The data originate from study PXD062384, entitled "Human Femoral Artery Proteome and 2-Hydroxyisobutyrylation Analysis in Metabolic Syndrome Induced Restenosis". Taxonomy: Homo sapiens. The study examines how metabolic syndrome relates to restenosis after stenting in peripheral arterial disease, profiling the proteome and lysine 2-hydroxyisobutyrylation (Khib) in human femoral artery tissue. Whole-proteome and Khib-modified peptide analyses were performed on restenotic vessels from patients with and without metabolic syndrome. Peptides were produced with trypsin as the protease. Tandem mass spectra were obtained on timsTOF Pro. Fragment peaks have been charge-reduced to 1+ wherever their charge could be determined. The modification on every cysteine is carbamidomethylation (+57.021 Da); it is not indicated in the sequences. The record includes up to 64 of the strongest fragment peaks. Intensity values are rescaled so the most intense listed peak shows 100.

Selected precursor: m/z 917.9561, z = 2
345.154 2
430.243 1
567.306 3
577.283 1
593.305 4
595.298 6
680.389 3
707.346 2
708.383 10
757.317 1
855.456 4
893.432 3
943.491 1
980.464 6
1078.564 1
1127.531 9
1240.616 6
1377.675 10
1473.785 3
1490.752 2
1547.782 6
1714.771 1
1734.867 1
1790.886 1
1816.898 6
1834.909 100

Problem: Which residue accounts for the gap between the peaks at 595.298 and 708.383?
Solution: The step is 113.085; leucine or isoleucine (L/I) has residue mass 113.084 and matches it.

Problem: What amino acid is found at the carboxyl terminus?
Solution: Arginine (R).

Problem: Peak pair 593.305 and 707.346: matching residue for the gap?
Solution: That is a gap of 114.041, so it matches asparagine (N) (residue mass 114.043).

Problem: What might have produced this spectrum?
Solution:
1. TWGLHLFSWNPSYAR (0.99)

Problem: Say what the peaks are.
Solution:
p: 1834.909
y_11: 1377.675
b_6: 708.383
y_9: 1127.531
y_8: 980.464
b_5: 595.298
y_13: 1547.782
y_10: 1240.616
y_5: 593.305
b_7: 855.456
y_7: 893.432
a_5: 567.306
a_6: 680.389
b_3: 345.154
y_12: 1490.752
y_6: 707.346
b_5-H2O: 577.283